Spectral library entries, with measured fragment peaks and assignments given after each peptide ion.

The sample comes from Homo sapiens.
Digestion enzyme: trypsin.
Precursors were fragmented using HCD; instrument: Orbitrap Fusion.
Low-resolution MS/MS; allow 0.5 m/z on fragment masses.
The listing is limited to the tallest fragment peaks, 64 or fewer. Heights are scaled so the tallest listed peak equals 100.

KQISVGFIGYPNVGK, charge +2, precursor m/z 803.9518
• mz:129.15 int:75.0 [y1-18]
• mz:130.13 int:12.2
• mz:136.08 int:26.1 [Y immonium]
• mz:147.09 int:11.6 [y1]
• mz:201.16 int:18.9
• mz:212.18 int:16.7
• mz:226.16 int:26.8
• mz:227.17 int:15.9
• mz:240.21 int:14.8 [b2-17]
• mz:249.25 int:12.9
• mz:311.23 int:14.4
• mz:326.26 int:19.2
• mz:341.22 int:12.9
• mz:344.19 int:32.0
• mz:345.16 int:10.8
• mz:370.26 int:11.2 [b3]
• mz:443.30 int:22.1
• mz:497.32 int:10.0 [y5-17]
• mz:500.37 int:14.2
• mz:501.46 int:10.2
• mz:514.41 int:57.9 [y5]
• mz:556.37 int:15.1 [b5]
• mz:568.31 int:14.9
• mz:624.67 int:47.6
• mz:656.72 int:17.9
• mz:657.37 int:25.7
• mz:658.40 int:14.4
• mz:689.15 int:41.0
• mz:690.02 int:19.9
• mz:734.43 int:25.2 [y7]
• mz:738.41 int:22.5
• mz:739.45 int:22.4
• mz:786.69 int:19.5
• mz:787.77 int:19.5
• mz:795.30 int:23.6 [p-18^2+]
• mz:819.77 int:29.1
• mz:851.50 int:23.0
• mz:871.62 int:26.4
• mz:887.68 int:25.4
• mz:922.49 int:53.2
• mz:923.52 int:21.2
• mz:936.32 int:43.5
• mz:937.21 int:21.5
• mz:984.78 int:57.0
• mz:985.75 int:24.8
• mz:1033.36 int:100.0
• mz:1034.27 int:45.2
• mz:1038.58 int:48.1
• mz:1039.58 int:39.8
• mz:1051.63 int:29.6 [y10]
• mz:1093.68 int:24.7 [b10]
• mz:1119.65 int:13.6
• mz:1137.63 int:11.9
• mz:1138.61 int:15.2
• mz:1145.87 int:13.2
• mz:1147.67 int:23.1
• mz:1148.66 int:15.5
• mz:1231.73 int:14.1
• mz:1237.69 int:20.5 [y12]
• mz:1238.69 int:14.8 [y12 iso1]
• mz:1350.82 int:16.5 [y13]
• mz:1351.89 int:10.1 [y13 iso1]
• mz:1363.75 int:30.5
• mz:1364.79 int:23.3
Chance of being right: 0.99

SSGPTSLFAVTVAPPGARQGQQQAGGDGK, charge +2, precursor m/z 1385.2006
• mz:433.37 int:15.1 [y5]
• mz:481.35 int:7.4
• mz:504.46 int:16.0 [y6]
• mz:577.41 int:8.1
• mz:594.46 int:14.1
• mz:595.39 int:7.5
• mz:612.48 int:18.2 [b7-18]
• mz:630.47 int:14.3 [b7]
• mz:741.53 int:9.3
• mz:743.53 int:8.9 [y8-17]
• mz:759.51 int:14.1 [b8-18]
• mz:760.56 int:10.8 [y8]
• mz:776.67 int:12.0 [y16^2+]
• mz:777.58 int:15.8 [b8]
• mz:812.51 int:15.5
• mz:813.56 int:10.1
• mz:830.55 int:22.3 [b9-18]
• mz:831.58 int:11.5 [b9-18 iso1]
• mz:848.59 int:24.5 [b9]
• mz:849.58 int:10.3 [b9 iso1]
• mz:911.63 int:9.1
• mz:912.58 int:10.0
• mz:929.63 int:17.8 [b10-18]
• mz:930.67 int:10.2 [b10-18 iso1]
• mz:947.63 int:26.7 [b10]
• mz:948.60 int:12.9 [b10 iso1]
• mz:1030.66 int:20.7 [b11-18]
• mz:1031.69 int:14.9 [b11-18 iso1]
• mz:1048.66 int:14.7 [b11]
• mz:1049.74 int:9.7 [b11 iso1]
• mz:1070.69 int:8.3 [y22^2+]
• mz:1071.45 int:14.0
• mz:1119.66 int:7.5 [a12]
• mz:1127.64 int:7.8
• mz:1129.77 int:16.4 [b12-18]
• mz:1130.79 int:10.0 [b12-18 iso1]
• mz:1171.04 int:11.6 [y24^2+]
• mz:1200.81 int:14.1 [b13-18]
• mz:1218.80 int:16.6 [b13]
• mz:1269.02 int:18.1
• mz:1270.12 int:13.7
• mz:1284.09 int:13.4
• mz:1298.69 int:20.3
• mz:1348.77 int:23.7
• mz:1349.81 int:14.3
• mz:1357.77 int:7.7 [y14]
• mz:1376.78 int:25.4
• mz:1377.38 int:20.0
• mz:1419.79 int:8.6
• mz:1454.82 int:11.1 [y15]
• mz:1455.83 int:8.1 [y15 iso1]
• mz:1533.86 int:7.3 [y16-18]
• mz:1534.86 int:12.6 [y16-17]
• mz:1535.85 int:7.6 [y16-17 iso1]
• mz:1551.94 int:100.0 [y16]
• mz:1552.87 int:78.9 [y16 iso1]
• mz:1553.89 int:23.4
• mz:1622.92 int:34.4 [y17]
• mz:1623.91 int:34.5 [y17 iso1]
• mz:1624.88 int:8.3
• mz:1721.98 int:8.5 [y18]
• mz:1722.95 int:7.3 [y18 iso1]
• mz:1823.04 int:14.3 [y19]
• mz:1824.02 int:14.7 [y19 iso1]
Chance of being right: 0.99